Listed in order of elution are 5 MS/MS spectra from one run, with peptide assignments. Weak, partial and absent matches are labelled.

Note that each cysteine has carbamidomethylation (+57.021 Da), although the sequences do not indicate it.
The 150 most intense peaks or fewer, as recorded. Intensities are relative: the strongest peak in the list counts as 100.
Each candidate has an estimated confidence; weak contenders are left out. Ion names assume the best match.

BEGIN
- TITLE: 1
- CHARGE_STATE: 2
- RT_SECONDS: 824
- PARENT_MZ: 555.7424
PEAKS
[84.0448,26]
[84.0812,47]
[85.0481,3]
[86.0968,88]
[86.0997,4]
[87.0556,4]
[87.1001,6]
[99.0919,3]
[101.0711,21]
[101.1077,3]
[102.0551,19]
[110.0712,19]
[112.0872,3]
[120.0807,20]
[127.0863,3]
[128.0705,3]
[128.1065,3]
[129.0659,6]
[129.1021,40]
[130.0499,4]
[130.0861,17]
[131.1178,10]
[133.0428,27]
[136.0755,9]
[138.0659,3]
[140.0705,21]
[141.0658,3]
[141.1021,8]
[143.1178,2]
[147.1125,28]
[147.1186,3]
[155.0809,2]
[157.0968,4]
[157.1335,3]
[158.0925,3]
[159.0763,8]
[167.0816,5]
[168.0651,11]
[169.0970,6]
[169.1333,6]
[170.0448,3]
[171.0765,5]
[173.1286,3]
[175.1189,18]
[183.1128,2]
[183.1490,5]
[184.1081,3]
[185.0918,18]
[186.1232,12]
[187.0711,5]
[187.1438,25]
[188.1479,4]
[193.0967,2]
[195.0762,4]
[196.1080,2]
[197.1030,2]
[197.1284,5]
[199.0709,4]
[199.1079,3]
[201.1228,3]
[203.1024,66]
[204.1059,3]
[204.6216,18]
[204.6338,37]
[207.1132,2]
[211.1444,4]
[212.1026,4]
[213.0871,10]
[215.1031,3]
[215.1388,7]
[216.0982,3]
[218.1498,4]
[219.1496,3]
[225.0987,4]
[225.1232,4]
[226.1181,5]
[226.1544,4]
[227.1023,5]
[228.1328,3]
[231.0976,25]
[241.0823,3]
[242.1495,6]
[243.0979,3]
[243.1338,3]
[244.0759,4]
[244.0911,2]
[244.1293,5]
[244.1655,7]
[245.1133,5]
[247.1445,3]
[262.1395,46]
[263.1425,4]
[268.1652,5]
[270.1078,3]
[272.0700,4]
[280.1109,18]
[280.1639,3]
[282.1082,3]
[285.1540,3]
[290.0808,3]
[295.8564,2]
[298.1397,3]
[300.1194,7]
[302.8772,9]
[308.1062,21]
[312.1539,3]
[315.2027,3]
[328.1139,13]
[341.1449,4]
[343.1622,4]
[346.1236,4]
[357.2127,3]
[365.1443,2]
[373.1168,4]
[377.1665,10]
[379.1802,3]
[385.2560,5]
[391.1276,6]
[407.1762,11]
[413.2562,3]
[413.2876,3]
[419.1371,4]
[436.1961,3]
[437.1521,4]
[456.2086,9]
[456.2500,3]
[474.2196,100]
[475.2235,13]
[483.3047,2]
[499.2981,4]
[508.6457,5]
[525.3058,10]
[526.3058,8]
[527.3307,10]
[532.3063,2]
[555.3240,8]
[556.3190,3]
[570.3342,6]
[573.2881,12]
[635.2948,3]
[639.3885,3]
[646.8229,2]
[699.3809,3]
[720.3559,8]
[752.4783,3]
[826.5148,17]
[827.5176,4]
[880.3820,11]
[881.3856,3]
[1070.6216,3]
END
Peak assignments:
m/z 147.1125: y1 +K
m/z 262.1395: y2 +D
m/z 377.1665: y3 +D
m/z 474.2196: y4 +P
m/z 573.2881: y5 +V
m/z 720.3559: y6 +F
m/z 880.3820: y7 +C
m/z 231.0976: b2 +TE
m/z 391.1276: b3 +C
m/z 129.1021: y1-H2O
m/z 130.0861: y1-NH3
m/z 244.1293: y2-H2O
m/z 245.1133: y2-NH3
m/z 456.2086: y4-H2O
m/z 213.0871: b2-H2O
m/z 373.1168: b3-H2O
m/z 203.1024: a2
m/z 312.1539: internal VPD
m/z 328.1139: internal PDD
m/z 407.1762: internal CFV
m/z 419.1371: internal ECF-H2O
m/z 437.1521: internal ECF
m/z 84.0448: Imm-E-H2O
m/z 84.0812: Imm-K-NH3
m/z 101.1077: Imm-K
m/z 102.0551: Imm-E
m/z 120.0807: Imm-F
m/z 133.0428: Imm-C(cam)
m/z 85.0481: Imm-E-H2O isotope
m/z 204.1059: a2 isotope
m/z 263.1425: y2 isotope
m/z 475.2235: y4 isotope
m/z 881.3856: y7 isotope
Leading candidate: TECFVPDDK
ID confidence: 99%

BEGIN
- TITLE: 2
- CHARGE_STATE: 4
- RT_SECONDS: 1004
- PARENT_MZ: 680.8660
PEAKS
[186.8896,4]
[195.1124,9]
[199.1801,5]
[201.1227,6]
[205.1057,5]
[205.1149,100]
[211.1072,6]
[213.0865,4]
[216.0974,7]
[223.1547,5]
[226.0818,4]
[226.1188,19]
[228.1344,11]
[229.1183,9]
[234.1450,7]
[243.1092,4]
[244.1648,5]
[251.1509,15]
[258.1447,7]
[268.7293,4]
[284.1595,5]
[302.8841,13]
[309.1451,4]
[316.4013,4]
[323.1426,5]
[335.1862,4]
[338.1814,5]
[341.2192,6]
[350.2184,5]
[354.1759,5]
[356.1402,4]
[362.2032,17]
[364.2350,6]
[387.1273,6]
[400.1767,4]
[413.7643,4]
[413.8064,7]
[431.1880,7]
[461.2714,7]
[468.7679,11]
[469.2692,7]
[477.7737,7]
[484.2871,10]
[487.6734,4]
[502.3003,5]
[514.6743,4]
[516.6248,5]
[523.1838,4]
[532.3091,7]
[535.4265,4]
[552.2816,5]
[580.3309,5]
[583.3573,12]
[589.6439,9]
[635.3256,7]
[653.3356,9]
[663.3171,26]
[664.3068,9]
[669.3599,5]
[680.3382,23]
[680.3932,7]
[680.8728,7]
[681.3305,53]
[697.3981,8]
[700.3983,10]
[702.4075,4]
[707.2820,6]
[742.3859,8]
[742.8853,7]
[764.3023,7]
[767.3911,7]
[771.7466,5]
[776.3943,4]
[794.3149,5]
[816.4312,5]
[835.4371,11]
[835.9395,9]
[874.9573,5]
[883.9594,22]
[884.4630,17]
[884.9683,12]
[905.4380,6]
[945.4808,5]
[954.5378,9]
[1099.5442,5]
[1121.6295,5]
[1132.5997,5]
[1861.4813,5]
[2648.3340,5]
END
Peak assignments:
m/z 234.1450: y2 +SK
m/z 362.2032: y4 +GA
m/z 461.2714: y5 +V
m/z 532.3091: y6 +A
m/z 335.1862: y7 2+ +H
m/z 945.4808: y9 +FE
m/z 354.1759: y10 3+ +D
m/z 742.3859: y14 2+
m/z 835.4371: y16 2+ +SV
m/z 883.9594: y17 2+ +P
m/z 589.6439: y17 3+
m/z 484.2871: b5
m/z 583.3573: b6 +V
m/z 697.3981: b7 +N
m/z 954.5378: b9 +KE
m/z 477.7737: b9 2+
m/z 258.1447: y6-NH3 2+
m/z 874.9573: y17-H2O 2+
m/z 468.7679: b9-H2O 2+
m/z 216.0974: internal GAS
m/z 228.1344: internal AVG
m/z 243.1092: internal GQG
m/z 284.1595: internal PSV
m/z 469.2692: b9-H2O 2+ isotope
m/z 742.8853: y14 2+ isotope
m/z 835.9395: y16 2+ isotope
m/z 884.4630: y17 2+ isotope
m/z 884.9683: y17 2+ 2nd isotope
Leading candidate: KGQGIVNKEPSVIGRPDFEHAVGASK
ID confidence: 99%

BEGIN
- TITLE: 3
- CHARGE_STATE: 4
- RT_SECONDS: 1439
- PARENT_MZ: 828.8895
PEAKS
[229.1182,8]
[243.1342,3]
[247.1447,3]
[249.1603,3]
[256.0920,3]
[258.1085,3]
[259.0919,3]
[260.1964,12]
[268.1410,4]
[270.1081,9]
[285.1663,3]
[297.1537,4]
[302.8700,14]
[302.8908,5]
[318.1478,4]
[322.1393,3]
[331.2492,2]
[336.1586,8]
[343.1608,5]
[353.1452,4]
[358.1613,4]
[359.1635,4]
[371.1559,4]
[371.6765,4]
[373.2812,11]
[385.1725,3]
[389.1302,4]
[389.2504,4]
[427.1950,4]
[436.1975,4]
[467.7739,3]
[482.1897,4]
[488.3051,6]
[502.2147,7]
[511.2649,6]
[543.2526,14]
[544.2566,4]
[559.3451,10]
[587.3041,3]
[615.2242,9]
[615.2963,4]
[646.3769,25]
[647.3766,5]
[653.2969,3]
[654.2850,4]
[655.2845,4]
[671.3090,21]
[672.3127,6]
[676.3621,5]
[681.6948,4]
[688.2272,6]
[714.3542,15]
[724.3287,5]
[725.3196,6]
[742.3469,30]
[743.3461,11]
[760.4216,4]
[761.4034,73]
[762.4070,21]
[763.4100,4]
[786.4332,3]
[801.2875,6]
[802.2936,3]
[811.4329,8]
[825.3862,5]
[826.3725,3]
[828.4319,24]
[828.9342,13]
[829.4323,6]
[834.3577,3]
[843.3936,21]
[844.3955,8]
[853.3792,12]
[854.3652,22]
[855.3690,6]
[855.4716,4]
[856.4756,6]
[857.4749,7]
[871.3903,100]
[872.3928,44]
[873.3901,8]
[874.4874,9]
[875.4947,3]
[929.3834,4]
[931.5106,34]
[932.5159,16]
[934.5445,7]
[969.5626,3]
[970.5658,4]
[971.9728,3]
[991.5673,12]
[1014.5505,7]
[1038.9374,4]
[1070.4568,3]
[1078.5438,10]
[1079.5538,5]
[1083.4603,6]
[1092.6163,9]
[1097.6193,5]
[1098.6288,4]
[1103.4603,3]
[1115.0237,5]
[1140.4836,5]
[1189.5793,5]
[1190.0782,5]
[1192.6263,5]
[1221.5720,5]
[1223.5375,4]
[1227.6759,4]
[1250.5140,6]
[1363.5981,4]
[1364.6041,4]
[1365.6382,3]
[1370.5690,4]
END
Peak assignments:
m/z 260.1964: y2 +LK
m/z 615.2963: y17 3+
m/z 971.9728: y18 2+ +V
m/z 1221.5720: y23 2+
m/z 285.1663: b2 +QR
m/z 543.2526: b4 +EE
m/z 671.3090: b5 +Q
m/z 336.1586: b5 2+
m/z 742.3469: b6 +A
m/z 371.6765: b6 2+
m/z 871.3903: b7 +E
m/z 436.1975: b7 2+
m/z 1083.4603: b9 +PD
m/z 1140.4836: b10 +G
m/z 1370.5690: b12 +TE
m/z 857.4749: y8-CH4SO
m/z 1189.5793: y23-CH4SO 2+
m/z 268.1410: b2-NH3
m/z 653.2969: b5-H2O
m/z 654.2850: b5-NH3
m/z 724.3287: b6-H2O
m/z 725.3196: b6-NH3
m/z 853.3792: b7-H2O
m/z 854.3652: b7-NH3
m/z 427.1950: b7-H2O 2+
m/z 1223.5375: b11-H2O
m/z 714.3542: a6
m/z 843.3936: a7
m/z 270.1081: internal PDG
m/z 318.1478: internal LM[+15.9949]G
m/z 371.1559: internal PDGT
m/z 544.2566: b4 isotope
m/z 672.3127: b5 isotope
m/z 743.3461: b6 isotope
m/z 844.3955: a7 isotope
m/z 855.3690: b7-NH3 isotope
m/z 872.3928: b7 isotope
m/z 873.3901: b7 2nd isotope
m/z 1190.0782: y23-CH4SO 2+ isotope
Leading candidate: QREEQAEPDGTEVADKAGYLM[+15.9949]GLNSAEM[+15.9949]LK
ID confidence: 90%

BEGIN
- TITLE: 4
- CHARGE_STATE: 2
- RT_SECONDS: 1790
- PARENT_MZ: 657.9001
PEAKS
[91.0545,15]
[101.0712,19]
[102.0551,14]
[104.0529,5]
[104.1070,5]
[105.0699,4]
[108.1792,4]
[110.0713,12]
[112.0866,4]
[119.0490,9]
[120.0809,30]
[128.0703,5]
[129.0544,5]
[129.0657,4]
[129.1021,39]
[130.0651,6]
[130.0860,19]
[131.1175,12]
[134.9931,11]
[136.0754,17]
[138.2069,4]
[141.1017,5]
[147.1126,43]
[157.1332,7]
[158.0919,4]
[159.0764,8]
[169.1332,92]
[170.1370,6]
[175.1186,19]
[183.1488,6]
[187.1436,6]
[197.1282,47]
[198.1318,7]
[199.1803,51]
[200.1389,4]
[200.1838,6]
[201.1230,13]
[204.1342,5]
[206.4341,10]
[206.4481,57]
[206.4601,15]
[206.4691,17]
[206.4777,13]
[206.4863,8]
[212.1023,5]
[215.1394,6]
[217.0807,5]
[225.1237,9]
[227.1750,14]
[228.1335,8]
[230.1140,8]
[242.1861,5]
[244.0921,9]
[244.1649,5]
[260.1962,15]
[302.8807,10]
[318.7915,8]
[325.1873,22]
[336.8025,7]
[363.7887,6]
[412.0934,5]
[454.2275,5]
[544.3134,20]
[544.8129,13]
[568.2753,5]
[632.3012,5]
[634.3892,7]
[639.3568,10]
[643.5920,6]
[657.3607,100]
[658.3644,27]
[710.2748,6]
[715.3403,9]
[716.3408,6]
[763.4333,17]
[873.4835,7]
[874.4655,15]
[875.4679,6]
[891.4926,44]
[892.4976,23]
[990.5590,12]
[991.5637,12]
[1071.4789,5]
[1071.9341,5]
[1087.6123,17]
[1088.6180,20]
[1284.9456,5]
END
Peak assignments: -
Leading candidate: unassigned

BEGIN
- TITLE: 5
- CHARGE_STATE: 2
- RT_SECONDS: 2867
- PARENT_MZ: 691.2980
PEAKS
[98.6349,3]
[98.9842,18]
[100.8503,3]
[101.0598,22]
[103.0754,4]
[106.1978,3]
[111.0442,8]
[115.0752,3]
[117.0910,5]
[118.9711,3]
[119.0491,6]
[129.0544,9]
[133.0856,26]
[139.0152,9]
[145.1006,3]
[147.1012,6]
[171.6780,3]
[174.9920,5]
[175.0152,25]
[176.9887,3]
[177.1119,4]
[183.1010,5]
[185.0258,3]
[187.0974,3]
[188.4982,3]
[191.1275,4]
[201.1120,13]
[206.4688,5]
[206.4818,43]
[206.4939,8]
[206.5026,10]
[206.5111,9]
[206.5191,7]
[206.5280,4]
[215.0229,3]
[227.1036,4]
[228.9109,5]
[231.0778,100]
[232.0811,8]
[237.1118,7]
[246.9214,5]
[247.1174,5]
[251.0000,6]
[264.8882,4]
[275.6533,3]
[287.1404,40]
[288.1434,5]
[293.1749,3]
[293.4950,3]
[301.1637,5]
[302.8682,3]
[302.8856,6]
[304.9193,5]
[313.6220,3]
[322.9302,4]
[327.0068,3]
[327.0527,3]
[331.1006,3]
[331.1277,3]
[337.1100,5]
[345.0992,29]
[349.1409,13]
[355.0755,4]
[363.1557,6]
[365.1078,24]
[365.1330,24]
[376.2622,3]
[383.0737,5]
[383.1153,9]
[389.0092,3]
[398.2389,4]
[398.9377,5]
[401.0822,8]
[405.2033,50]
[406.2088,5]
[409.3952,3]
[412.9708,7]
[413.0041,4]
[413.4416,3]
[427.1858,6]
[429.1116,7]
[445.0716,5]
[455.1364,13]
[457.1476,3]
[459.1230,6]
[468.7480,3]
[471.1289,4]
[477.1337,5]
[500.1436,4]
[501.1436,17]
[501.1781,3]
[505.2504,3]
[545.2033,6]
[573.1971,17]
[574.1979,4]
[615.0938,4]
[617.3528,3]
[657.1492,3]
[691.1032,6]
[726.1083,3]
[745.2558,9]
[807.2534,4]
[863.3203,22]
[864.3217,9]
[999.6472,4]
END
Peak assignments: -
Leading candidate: not identified

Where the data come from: Species: Mus musculus. Experimental condition: genotype: wild type; treatment: IgG control pull-down. The digestion used trypsin. Peptides were fragmented with HCD and the spectra were recorded on Q Exactive.